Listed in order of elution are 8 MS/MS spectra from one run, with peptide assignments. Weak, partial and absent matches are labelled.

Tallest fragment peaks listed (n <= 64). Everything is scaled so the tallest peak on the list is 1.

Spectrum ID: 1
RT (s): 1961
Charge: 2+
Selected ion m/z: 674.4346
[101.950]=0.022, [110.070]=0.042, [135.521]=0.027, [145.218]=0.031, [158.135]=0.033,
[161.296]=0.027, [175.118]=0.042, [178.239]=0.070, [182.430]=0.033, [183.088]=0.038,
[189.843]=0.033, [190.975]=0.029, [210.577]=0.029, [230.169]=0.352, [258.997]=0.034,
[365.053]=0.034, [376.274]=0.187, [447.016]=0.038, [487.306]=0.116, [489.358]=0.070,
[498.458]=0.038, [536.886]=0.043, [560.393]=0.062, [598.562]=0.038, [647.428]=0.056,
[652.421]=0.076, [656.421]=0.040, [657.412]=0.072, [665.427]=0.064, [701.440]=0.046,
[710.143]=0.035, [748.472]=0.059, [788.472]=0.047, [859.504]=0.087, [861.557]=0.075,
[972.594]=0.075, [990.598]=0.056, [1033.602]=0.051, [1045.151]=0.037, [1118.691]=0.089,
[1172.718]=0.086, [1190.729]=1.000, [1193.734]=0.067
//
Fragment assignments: 376.274 y1+ +K(+229.16), 489.358 y2+ +L, 560.393 y3+ +A, 647.428 y4+ +S, 748.472 y5+ +T, 861.557 y6+ +L, 990.598 y7+ +E, 487.306 b2+ +K(+229.16)E, 701.440 b4+ +LT, 788.472 b5+ +S, 859.504 b6+ +A, 972.594 b7+ +L, 665.427 p-H2O++, 230.169 intact tag
Shortlist:
1) K(+229.16)ELTSALK(+229.16) | 55%
2) (+229.16)-KELTSALK(+229.16) | 40%
Observed mass: 1346.855 Da

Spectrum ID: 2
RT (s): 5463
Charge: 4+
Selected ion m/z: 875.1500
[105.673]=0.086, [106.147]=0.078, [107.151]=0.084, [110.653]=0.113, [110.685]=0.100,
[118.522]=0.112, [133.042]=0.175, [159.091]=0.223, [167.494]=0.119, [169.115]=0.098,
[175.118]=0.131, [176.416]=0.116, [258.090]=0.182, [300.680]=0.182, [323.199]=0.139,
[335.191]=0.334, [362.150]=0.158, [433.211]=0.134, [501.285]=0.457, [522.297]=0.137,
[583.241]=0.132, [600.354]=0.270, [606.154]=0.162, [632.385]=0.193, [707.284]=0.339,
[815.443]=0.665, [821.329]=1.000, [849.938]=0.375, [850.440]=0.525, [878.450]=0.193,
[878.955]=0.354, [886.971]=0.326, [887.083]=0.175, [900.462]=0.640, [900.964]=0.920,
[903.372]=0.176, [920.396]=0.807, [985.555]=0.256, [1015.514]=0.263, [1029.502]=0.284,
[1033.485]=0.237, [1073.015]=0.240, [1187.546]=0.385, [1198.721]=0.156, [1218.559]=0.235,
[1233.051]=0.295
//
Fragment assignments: 175.118 y1+ +R, 433.211 y4+ +NGS, 707.284 y6+ +NC(+57.02), 821.329 y7+ +N, 920.396 y8+ +V, 1033.485 y9+ +I, 501.285 b3+ +(+229.16)-GVD, 600.354 b4+ +V, 815.443 b6+ +SQ, 985.555 b8+ +VA, 849.938 b14++, 900.462 b15++ +T, 903.372 y8-NH3+, 258.090 internal PC(+57.02), 133.042 immonium C(cam), 159.091 immonium W, 850.440 b14++ isotope, 900.964 b15++ isotope
Shortlist:
1) (+229.16)-GVDVSQVAWQGRGETPC(+57.02)SC(+57.02)C(+57.02)IVNNC(+57.02)NGSR as its M+1 isotope | 90%
Chemical formula: C137[13C]4H227N46[15N]O49S4; Intensity explained: 59%; Observed mass: 3496.571 Da (M+1 peak)

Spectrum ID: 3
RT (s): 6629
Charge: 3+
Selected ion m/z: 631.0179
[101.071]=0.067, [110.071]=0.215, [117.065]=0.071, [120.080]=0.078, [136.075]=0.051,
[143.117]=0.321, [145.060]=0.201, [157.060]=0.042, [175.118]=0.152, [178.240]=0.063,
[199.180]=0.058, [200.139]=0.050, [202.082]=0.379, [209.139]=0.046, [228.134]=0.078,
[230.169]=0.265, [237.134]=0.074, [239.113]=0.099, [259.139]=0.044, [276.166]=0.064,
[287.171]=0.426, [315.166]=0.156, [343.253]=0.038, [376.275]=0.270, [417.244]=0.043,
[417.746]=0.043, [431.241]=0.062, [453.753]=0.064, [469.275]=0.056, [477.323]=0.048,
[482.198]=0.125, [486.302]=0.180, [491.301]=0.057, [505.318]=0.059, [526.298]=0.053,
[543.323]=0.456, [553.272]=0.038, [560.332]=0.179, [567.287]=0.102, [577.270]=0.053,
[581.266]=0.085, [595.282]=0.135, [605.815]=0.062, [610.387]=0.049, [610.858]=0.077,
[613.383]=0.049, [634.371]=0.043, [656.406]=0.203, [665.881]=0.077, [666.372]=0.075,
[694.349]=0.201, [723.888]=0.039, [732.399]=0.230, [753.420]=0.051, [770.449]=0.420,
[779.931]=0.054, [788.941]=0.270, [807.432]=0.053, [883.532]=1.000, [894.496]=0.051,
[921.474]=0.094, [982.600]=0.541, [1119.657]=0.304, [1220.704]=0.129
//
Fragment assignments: 175.118 y1+ +R, 276.166 y2+ +T, 486.302 y4+ +PI, 543.323 y5+ +G, 656.406 y6+ +L, 770.449 y7+ +N, 883.532 y8+ +L, 982.600 y9+ +V, 1119.657 y10+ +H, 560.332 y10++, 1220.704 y11+ +T, 610.858 y11++, 732.399 y13++ +DQ, 788.941 y14++ +I, 145.060 b2+ +SG, 202.082 b3+ +G, 315.166 b4+ +I, 259.139 y2-NH3+, 469.275 y4-NH3+, 526.298 y5-NH3+, 753.420 y7-NH3+, 665.881 y12-H2O++, 666.372 y12-NH3++, 723.888 y13-NH3++, 779.931 y14-H2O++, 117.065 a2+, 287.171 a4+, 200.139 internal LN-CO, 209.139 internal HV-CO, 228.134 internal LN, 237.134 internal HV, 239.113 internal TH, 482.198 internal DQTH, 101.071 immonium Q, 110.071 immonium H
Shortlist:
1) SGGIIDQTHVLNLGPITR | 99%
Chemical formula: C82H139N25O26; Intensity explained: 72%; Observed mass: 1890.032 Da

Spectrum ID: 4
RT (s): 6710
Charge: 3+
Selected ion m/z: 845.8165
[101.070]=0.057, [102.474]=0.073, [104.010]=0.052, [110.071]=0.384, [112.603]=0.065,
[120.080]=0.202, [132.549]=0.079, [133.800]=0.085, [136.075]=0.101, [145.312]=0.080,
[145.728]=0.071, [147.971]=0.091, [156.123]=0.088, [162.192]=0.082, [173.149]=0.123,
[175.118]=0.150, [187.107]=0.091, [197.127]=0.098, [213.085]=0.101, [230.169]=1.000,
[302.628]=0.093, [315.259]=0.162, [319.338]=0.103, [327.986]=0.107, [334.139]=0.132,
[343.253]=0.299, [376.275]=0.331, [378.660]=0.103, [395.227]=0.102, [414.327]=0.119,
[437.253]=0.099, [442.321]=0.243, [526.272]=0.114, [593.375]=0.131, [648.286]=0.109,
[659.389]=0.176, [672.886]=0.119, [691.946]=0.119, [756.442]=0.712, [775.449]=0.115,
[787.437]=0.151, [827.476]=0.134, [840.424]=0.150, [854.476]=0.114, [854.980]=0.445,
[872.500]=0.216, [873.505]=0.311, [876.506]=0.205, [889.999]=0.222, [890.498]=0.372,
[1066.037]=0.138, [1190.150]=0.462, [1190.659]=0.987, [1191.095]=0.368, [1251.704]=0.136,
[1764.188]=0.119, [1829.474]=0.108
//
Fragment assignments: 376.275 y1+ +K(+229.16), 659.389 y4+ +GPE, 756.442 y5+ +P, 827.476 y6+ +A, 343.253 b1+ +(+229.16)-L, 442.321 b2+ +V, 787.437 b5+ +SEE, 854.476 b11++, 889.999 b12++ +A, 315.259 a1+, 414.327 a2+, 120.080 immonium F, 230.169 intact tag, 854.980 b11++ isotope, 890.498 b12++ isotope
Shortlist:
1) (+229.16)-LVSEEFSISEK(+229.16)APGPEK(+229.16) as its M+1 isotope | 90%
Chemical formula: C106[13C]12H191N22[15N]3O35; Intensity explained: 42%; Observed mass: 2534.428 Da (M+1 peak)

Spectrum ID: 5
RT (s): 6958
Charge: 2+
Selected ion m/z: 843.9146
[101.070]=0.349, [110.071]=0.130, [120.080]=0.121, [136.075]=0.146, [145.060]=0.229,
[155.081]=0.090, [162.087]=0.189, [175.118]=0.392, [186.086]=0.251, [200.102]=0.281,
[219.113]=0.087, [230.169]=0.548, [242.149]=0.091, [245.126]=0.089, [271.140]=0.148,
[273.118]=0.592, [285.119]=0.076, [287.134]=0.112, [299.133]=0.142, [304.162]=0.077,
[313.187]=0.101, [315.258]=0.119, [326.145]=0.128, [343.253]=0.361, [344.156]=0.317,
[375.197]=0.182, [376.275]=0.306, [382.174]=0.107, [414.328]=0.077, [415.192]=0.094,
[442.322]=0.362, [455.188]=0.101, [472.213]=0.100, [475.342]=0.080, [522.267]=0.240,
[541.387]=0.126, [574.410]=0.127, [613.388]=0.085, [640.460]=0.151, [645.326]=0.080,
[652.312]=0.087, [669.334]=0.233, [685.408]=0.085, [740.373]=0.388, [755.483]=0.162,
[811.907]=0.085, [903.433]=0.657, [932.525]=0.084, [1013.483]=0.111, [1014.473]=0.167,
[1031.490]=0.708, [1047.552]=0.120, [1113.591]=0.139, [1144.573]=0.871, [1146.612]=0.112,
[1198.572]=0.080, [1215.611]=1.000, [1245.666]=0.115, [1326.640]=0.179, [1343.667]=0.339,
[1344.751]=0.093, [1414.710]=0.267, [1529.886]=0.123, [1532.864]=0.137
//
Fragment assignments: 175.118 y1+ +R, 304.162 y2+ +E, 375.197 y3+ +A, 522.267 y4+ +F, 669.334 y5+ +F, 740.373 y6+ +A, 903.433 y7+ +Y, 1031.490 y8+ +Q, 1144.573 y9+ +L, 1215.611 y10+ +A, 1343.667 y11+ +Q, 1414.710 y12+ +A, 145.060 b2+ +SG, 273.118 b3+ +Q, 344.156 b4+ +A, 472.213 b5+ +Q, 287.134 y2-NH3+, 652.312 y5-NH3+, 1013.483 y8-H2O+, 1014.473 y8-NH3+, 1326.640 y11-NH3+, 326.145 b4-H2O+, 455.188 b5-NH3+, 245.126 a3+, 186.086 internal GQ, 200.102 internal QA, 219.113 internal AF, 242.149 internal LQ, 271.140 internal AQA, 313.187 internal QAL, 382.174 internal YAF, 101.070 immonium Q, 120.080 immonium F, 136.075 immonium Y
Shortlist:
1) SGQAQALQYAFFAER | 99%
Chemical formula: C76H111N21O23; Intensity explained: 67%; Observed mass: 1685.815 Da

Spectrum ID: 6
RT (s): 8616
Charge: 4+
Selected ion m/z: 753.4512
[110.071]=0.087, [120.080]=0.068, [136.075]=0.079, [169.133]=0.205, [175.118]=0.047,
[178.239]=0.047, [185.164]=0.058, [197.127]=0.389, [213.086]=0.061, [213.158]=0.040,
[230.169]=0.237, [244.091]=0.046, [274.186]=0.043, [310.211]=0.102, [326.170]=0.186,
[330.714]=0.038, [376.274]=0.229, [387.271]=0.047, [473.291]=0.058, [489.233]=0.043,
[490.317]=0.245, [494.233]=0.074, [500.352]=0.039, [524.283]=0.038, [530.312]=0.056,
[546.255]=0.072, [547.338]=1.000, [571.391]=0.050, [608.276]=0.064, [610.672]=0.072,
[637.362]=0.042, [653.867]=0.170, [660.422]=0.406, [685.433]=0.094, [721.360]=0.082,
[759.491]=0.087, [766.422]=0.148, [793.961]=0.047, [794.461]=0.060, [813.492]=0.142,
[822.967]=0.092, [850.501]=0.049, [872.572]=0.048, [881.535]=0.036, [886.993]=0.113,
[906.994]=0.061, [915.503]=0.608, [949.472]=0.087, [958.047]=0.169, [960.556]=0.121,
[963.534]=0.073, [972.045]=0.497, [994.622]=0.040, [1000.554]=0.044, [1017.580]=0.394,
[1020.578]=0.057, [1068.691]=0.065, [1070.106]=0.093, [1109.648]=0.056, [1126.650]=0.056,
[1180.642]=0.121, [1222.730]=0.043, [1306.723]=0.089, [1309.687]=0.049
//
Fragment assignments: 376.274 y1+ +K(+229.16), 490.317 y2+ +N, 547.338 y3+ +G, 660.422 y4+ +L, 330.714 y4++, 759.491 y5+ +V, 872.572 y6+ +L, 1068.691 y8+ +PV, 244.091 b2+ +NE, 494.233 b4+ +LH, 608.276 b5+ +N, 721.360 b6+ +L, 949.472 b8+ +LD, 1306.723 b9+ +K(+229.16), 653.867 b9++, 766.422 b11++ +PQ, 822.967 b12++ +L, 886.993 b13++ +Q, 915.503 b14++ +G, 610.672 b14+++, 972.045 b15++ +I, 1020.578 b16++ +P, 1070.106 b17++ +V, 1126.650 b18++ +L, 473.291 y2-NH3+, 530.312 y3-NH3+, 906.994 b14-NH3++, 963.534 b15-NH3++, 169.133 internal PV-CO, 185.164 internal VL-CO, 197.127 internal PV, 213.158 internal VL, 310.211 internal IPV, 524.283 internal PQLQG, 637.362 internal PQLQGI, 110.071 immonium H, 230.169 intact tag
Shortlist:
1) NELHNLLDK(+229.16)PQLQGIPVLVLGNK(+229.16) | 99%
Chemical formula: C131[13C]8H234N34[15N]2O37; Intensity explained: 72%; Observed mass: 3009.776 Da

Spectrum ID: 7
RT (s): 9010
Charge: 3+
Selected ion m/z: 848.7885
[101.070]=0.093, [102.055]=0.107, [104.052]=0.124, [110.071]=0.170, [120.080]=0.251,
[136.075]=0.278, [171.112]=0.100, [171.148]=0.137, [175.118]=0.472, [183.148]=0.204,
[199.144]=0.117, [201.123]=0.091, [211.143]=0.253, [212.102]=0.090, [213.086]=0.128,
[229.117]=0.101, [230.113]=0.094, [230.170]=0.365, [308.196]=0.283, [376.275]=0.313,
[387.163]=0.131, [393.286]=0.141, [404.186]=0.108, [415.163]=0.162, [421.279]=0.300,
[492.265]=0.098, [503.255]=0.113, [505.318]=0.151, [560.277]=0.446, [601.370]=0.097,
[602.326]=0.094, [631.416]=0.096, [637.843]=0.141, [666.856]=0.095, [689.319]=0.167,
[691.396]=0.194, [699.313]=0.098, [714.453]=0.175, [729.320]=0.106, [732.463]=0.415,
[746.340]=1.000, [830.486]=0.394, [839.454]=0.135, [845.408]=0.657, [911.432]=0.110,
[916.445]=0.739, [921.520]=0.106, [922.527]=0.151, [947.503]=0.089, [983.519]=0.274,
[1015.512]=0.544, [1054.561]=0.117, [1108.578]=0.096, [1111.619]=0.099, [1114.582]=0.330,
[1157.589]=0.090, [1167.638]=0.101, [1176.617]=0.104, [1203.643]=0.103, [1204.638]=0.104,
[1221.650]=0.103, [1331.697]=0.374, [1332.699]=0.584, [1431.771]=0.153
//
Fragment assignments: 175.118 y1+ +R, 404.186 y3+ +ND, 503.255 y4+ +V, 560.277 y5+ +G, 689.319 y6+ +E, 746.340 y7+ +G, 845.408 y8+ +V, 916.445 y9+ +A, 1015.512 y10+ +V, 1114.582 y11+ +V, 211.143 b2+ +LP, 308.196 b3+ +P, 421.279 b4+ +L, 631.416 b6+ +PL, 732.463 b7+ +T, 1203.643 b12+, 1331.697 b14+ +AG, 387.163 y3-NH3+, 729.320 y7-NH3+, 714.453 b7-H2O+, 183.148 a2+, 393.286 a4+, 171.112 internal VA, 171.148 internal VV-CO, 199.144 internal VV, 415.163 internal PGME, 102.055 immonium E, 104.052 immonium M, 1204.638 b12+ isotope, 1332.699 b14+ isotope
Shortlist:
1) LPPLPLTPGMEGAGVVVAVGEGVNDR | 99%
Chemical formula: C112H186N30O35S; Intensity explained: 63%; Observed mass: 2543.344 Da

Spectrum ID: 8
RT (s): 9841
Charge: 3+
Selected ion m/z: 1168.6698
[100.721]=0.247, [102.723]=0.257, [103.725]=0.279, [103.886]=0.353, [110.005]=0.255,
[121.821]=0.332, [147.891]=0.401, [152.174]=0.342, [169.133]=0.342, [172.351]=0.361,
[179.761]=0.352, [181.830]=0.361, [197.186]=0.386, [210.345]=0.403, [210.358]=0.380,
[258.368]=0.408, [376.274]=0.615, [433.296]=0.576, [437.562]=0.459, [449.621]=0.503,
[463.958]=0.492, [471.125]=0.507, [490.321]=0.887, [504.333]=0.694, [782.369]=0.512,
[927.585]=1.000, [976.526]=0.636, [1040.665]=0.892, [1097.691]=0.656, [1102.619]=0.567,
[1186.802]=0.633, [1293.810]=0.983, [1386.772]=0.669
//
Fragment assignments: 376.274 y1+ +K(+229.16), 433.296 y2+ +G, 504.333 y3+ +A, 976.526 y8+, 1386.772 y12+, 490.321 b2+ +(+229.16)-LF, 927.585 b6+, 1040.665 b7+ +L, 1097.691 b8+ +G, 1293.810 b10+ +PV
Shortlist:
1) (+229.16)-LFPVQLLGPVPEDGIALGAPVLTESGQAAGK(+229.16) as its M+1 isotope | 90%
Chemical formula: C155[13C]8H266N36[15N]2O46; Intensity explained: 45%; Observed mass: 3502.988 Da (M+1 peak)

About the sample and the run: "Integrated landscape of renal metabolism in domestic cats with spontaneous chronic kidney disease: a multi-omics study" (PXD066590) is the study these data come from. Sample: Felis catus. Protease for the digest: trypsin. Instrument of acquisition: Orbitrap Fusion Lumos.